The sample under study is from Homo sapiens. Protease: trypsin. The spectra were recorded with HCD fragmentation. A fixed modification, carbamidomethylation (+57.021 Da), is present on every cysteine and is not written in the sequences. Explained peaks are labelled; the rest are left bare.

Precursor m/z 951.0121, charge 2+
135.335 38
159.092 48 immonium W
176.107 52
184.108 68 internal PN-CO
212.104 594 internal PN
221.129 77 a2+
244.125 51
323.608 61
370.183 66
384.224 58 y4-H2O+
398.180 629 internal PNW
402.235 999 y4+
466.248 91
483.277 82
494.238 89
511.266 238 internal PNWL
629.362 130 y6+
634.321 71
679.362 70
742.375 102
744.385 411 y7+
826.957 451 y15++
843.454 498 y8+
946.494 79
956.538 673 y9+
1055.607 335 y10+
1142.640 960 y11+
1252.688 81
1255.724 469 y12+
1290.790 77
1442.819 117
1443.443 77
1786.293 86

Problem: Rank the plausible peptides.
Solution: FTPNWLSVLVDNLPGTK [very high, 99%]

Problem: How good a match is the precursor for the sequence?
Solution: Taking 951.0120 as the calculated m/z, the error equals +0.1 ppm.